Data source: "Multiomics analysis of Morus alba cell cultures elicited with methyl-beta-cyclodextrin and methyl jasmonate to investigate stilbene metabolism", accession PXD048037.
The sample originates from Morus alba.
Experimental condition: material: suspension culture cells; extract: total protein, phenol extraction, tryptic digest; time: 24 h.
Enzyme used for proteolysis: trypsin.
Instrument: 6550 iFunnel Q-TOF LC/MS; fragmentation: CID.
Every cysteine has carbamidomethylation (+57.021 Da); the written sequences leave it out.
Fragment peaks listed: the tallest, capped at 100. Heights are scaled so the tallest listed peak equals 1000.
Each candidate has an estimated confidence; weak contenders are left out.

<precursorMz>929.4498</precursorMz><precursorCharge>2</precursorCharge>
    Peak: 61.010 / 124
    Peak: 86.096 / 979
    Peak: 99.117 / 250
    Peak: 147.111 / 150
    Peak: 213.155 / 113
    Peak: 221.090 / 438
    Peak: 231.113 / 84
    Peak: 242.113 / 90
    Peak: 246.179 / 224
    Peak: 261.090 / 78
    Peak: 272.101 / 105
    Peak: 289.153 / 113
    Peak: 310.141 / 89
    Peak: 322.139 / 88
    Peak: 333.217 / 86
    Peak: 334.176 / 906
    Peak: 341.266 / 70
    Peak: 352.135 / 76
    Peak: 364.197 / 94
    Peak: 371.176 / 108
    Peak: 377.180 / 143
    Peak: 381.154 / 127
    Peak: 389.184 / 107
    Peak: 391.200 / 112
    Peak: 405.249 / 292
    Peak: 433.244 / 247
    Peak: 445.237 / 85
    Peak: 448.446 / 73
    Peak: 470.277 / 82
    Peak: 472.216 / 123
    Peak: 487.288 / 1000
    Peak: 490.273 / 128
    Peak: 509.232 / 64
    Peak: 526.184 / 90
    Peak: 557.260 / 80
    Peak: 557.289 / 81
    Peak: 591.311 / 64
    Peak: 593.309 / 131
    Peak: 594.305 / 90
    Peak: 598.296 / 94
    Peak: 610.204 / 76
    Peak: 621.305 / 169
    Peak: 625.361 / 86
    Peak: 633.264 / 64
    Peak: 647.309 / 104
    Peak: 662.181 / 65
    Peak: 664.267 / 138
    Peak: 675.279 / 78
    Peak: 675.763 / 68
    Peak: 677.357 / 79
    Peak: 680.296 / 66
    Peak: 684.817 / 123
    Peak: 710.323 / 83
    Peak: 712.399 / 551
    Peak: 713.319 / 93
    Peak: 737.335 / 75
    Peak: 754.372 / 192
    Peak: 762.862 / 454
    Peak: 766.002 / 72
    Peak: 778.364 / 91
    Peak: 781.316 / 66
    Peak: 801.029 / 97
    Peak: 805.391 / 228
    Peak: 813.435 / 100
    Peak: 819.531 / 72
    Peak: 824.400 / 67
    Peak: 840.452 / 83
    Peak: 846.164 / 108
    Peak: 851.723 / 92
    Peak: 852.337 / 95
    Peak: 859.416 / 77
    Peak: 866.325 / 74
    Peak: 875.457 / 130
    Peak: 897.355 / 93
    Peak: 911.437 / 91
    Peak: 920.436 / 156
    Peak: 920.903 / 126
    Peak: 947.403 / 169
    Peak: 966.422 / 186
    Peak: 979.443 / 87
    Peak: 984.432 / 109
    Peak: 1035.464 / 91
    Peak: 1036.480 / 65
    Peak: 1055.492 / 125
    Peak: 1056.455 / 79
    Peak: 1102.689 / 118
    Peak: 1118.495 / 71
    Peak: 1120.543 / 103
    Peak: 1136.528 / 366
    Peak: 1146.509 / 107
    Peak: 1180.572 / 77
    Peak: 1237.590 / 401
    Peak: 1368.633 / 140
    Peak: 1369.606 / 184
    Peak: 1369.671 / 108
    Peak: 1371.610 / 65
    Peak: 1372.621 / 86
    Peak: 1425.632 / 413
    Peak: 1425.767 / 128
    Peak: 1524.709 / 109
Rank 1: GYIVGMTTCYPQPGSVK
Assignment confidence: secure, 99%
PTMs: only the fixed ones; Monoisotopic mass: 1856.8801 Da; Share of listed intensity explained: 55%; Backbone bonds with an ion: 12 of 16; Observed mass: 1856.885 Da
Labelled peaks:
- imm. L/I, 86.096
- y1, 147.111
- b2, 221.090
- internal PGS, 242.113
- y2, 246.179
- y3, 333.217
- b3, 334.176
- internal YPQ, 389.184
- a4, 405.249
- b4, 433.244
- y5, 487.288
- b5, 490.273
- a6, 593.309
- b6, 621.305
- y12++, 684.817
- y7, 712.399
- y13++, 713.319
- y14++, 762.862
- b8-H2O, 805.391
- y8, 875.457
- parent-H2O++, 920.436
- a10, 1118.495
- y10, 1136.528
- b10, 1146.509
- y11, 1237.590
- y12, 1368.633
- b12, 1371.610
- b12 isotope, 1372.621
- y13, 1425.632
- y14, 1524.709